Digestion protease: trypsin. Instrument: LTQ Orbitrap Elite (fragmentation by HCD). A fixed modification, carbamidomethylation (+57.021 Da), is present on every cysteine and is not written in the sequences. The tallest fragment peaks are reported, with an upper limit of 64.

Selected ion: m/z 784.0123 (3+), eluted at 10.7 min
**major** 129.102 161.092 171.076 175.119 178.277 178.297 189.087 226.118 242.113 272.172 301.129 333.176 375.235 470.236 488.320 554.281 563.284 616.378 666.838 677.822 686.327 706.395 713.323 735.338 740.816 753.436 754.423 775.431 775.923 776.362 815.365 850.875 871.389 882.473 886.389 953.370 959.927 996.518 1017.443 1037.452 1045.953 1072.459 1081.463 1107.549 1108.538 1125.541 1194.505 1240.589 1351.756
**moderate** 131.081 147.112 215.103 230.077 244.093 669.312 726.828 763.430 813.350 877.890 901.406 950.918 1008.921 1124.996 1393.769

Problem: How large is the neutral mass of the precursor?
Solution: By the relation M = (m/z − 1.00728) × 3, M is 2349.015 Da.

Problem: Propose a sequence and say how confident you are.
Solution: TSAGDFAAAREESADGTGADHGEK
Probability: 99%

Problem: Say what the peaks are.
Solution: {"y1-H2O+": 129.10, "y1+": 147.11, "a2+": 161.09, "b2-H2O+": 171.08, "b2+": 189.09, "b3-H2O+": 242.11, "internal AGD": 244.09, "y3+": 333.18, "y4+": 470.24, "y7+": 713.32, "y16++": 815.37, "y17++": 850.88, "y9+": 871.39, "y18-NH3++": 877.89, "y18++": 886.39, "y19-H2O++": 950.92, "y19++": 959.93, "y20-NH3++": 1008.92, "y20++": 1017.44, "y21++": 1045.95, "y22-H2O++": 1072.46, "y22++": 1081.46, "y23++": 1125.00}
Likely co-fragmented peptide: VDNDENEHQLSLR [z=2] - y1+ 175.12, b2+ 215.10, y3+ 375.24, y4+ 488.32, y5+ 616.38, y6+ 753.44, y7+ 882.47, y8+ 996.52, b10+ 1194.51, y10+ 1240.59